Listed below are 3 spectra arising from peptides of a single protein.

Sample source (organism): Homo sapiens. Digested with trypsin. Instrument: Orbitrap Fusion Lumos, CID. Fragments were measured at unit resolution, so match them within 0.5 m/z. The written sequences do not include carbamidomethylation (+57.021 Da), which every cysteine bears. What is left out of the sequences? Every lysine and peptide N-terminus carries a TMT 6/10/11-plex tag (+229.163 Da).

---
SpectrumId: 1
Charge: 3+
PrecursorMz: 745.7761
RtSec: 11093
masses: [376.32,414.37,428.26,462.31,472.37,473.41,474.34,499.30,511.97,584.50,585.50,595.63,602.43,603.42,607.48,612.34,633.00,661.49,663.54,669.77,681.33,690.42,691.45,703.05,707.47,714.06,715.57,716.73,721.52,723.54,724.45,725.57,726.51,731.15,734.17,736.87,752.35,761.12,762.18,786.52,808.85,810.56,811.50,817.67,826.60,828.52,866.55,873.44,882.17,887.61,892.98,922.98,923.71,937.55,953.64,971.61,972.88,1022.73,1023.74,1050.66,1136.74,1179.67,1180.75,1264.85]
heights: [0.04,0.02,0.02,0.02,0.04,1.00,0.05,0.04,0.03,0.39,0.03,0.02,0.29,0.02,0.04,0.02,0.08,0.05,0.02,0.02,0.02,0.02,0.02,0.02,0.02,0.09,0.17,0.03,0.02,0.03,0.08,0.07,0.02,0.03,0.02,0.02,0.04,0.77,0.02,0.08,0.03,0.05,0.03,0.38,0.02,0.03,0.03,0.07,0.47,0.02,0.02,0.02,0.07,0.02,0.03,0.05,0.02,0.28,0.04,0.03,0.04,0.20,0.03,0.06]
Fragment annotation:
m/z 376.32: y1+
m/z 414.37: b2+
m/z 473.41: y2+
m/z 474.34: y2+ M+1
m/z 511.97: b8++
m/z 584.50: b4+
m/z 602.43: y3+
m/z 603.42: y3+ M+1
m/z 607.48: y9++
m/z 633.00: b10++
m/z 661.49: b11++
m/z 715.57: y4+
m/z 716.73: y4+ M+1
m/z 761.12: b13++
m/z 786.52: y5+
m/z 810.56: b6+
m/z 811.50: b6+ M+1
m/z 817.67: b14++
m/z 882.17: b15++
m/z 923.71: b7+
m/z 953.64: y7-H2O+
m/z 971.61: y7+
m/z 1022.73: b8+
m/z 1023.74: b8+ M+1
m/z 1136.74: b9+
m/z 1264.85: b10+
Proposed peptide: ALGIPELVNQGQALEPK
How sure: secure

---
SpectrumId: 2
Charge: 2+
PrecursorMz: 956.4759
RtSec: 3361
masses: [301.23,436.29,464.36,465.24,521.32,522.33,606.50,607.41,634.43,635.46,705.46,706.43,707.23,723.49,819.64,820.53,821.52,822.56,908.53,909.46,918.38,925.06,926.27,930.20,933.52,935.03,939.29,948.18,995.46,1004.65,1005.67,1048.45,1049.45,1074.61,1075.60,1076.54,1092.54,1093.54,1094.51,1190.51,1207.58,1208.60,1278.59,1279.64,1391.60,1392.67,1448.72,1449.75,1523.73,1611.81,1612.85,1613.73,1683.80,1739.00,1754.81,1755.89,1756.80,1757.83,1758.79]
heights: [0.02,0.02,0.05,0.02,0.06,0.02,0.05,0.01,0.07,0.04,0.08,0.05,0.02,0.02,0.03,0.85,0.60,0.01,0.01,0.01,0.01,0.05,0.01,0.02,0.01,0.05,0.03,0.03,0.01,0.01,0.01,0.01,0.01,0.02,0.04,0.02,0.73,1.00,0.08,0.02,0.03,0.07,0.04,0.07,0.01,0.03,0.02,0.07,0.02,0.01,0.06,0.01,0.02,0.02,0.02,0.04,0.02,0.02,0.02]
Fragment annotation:
m/z 301.23: b1+
m/z 436.29: a2+
m/z 464.36: b2+
m/z 465.24: b2+ M+1
m/z 606.50: a4+
m/z 634.43: b4+
m/z 705.46: b5+
m/z 820.53: b6+
m/z 1075.60: y11-NH3+
m/z 1076.54: y11-NH3+ M+1
m/z 1092.54: y11+
m/z 1190.51: y12-NH3+
m/z 1207.58: y12+
m/z 1278.59: y13+
Proposed peptide: AYGLADPSTTGQMSGAR
How sure: secure

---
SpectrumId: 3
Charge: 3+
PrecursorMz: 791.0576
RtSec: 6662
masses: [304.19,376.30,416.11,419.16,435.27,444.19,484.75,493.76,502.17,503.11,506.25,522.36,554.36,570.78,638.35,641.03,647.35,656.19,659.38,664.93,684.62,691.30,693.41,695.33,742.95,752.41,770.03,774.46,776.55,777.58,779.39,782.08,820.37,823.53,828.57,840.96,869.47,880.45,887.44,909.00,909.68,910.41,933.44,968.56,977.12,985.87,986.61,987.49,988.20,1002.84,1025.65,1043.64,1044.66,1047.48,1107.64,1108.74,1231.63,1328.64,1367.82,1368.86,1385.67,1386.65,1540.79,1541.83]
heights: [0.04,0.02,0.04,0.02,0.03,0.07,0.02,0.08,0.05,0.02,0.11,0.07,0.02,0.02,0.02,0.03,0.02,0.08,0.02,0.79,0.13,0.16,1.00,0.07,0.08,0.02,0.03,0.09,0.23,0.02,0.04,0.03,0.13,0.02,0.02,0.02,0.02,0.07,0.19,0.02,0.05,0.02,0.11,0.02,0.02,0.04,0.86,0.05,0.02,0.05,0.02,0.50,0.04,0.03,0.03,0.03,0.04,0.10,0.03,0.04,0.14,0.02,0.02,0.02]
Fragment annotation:
m/z 304.19: y2+
m/z 493.76: b7++
m/z 506.25: y4+
m/z 659.38: b4+
m/z 664.93: y12++
m/z 684.62: y13-H2O++
m/z 691.30: y6+
m/z 693.41: y13++
m/z 742.95: y14++
m/z 774.46: b5+
m/z 776.55: b13++
m/z 820.37: y7+
m/z 887.44: b6+
m/z 933.44: y8+
m/z 977.12: b17++
m/z 986.61: b7+
m/z 987.49: b7+ M+1
m/z 1043.64: b8+
m/z 1044.66: b8+ M+1
m/z 1047.48: y9+
m/z 1231.63: y11+
m/z 1328.64: y12+
m/z 1385.67: y13+
m/z 1386.65: y13+ M+1
Proposed peptide: NSLDDLVGPPSNLEGQSDER
How sure: secure

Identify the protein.
Nuclear receptor coactivator 3 (NCOA3, Q9Y6Q9).

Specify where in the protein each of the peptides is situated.
AYGLADPSTTGQMSGAR (416-432), NSLDDLVGPPSNLEGQSDER (1032-1051), ALGIPELVNQGQALEPK (1075-1091).

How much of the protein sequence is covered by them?
54 of 1424 residues covered (4%).